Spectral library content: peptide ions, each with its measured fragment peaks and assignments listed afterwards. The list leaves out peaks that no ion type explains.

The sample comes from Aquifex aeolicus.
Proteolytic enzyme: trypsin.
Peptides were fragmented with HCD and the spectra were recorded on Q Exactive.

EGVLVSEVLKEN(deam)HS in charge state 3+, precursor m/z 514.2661
159.076 13 a2
169.060 18 b2-H2O
185.165 100 int(VL-CO)
187.071 44 b2
187.107 23 int(VS)
213.159 47 int(VL)
217.082 43 int(SE)
243.108 26 y2
268.128 18 b3-H2O
316.150 46 int(VSE)
381.214 28 b4-H2O
405.211 16 y7-H2O^2
414.214 17 y7^2
429.235 16 int(LVSE)
469.731 19 y8-H2O^2
478.742 26 y8^2
522.252 97 y9^2
562.785 17 y10-H2O^2
563.280 18 y10-NH3^2
571.787 57 y10^2
615.269 18 y5
628.330 22 y11^2
710.343 26 y6-H2O
728.356 46 y6
827.416 20 y7
Est. probability: 98%

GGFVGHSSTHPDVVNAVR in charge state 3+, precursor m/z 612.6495
175.119 17 y1
185.092 5 int(PD-CO)
195.087 10 int(GH)
213.086 23 int(PD)
262.118 50 b3
312.155 11 int(PDV)
345.225 7 y3
413.178 5 int(HSST)
435.245 55 y8^2
459.265 18 y4
475.216 5 b10-H2O^2
484.224 10 b10^2
503.777 5 y9^2
525.606 12 y15^3
527.275 7 a6
555.267 10 b6
558.337 28 y5
574.629 9 y16^3
590.262 8 b12^2
593.637 8 y17^3
606.639 5 p-H2O^3
641.331 21 y12^2
657.404 34 y6
701.348 5 y13-NH3^2
709.860 21 y13^2
729.359 9 y14-H2O^2
738.371 76 y14^2
772.430 39 y7
787.902 17 y15^2
812.369 11 b9-H2O
830.382 16 b9
869.483 100 y8
939.446 17 a10
949.427 9 b10-H2O
967.437 21 b10
1006.544 10 y9
1107.588 5 y10
1194.631 5 y11
Est. probability: 90%

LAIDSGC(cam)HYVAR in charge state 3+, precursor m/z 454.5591
157.134 100 a2
158.092 3 y1-NH3
171.114 4 int(VA)
175.119 33 y1
185.128 53 b2
201.123 13 int(ID-CO)
203.067 4 int(DS)
229.116 13 int(ID)
235.144 28 int(YV-CO)
246.156 19 y2
263.138 7 int(YV)
300.156 6 int(AID)
323.176 17 y5^2
334.177 4 int(YVA)
345.224 19 y3
403.194 13 y6^2
431.702 17 y7^2
442.148 3 int(SGC(cam)H)
466.214 5 y8-H2O^2
475.219 73 y8^2
508.287 39 y4
523.726 13 y9-H2O^2
524.221 11 y9-NH3^2
532.732 81 y9^2
580.269 6 y10-H2O^2
589.274 47 y10^2
624.792 28 y11^2
645.346 35 y5
805.378 15 y6
862.400 24 y7
932.396 4 y8-NH3
949.431 33 y8
1047.434 4 y9-NH3
1064.457 50 y9
Est. probability: 99%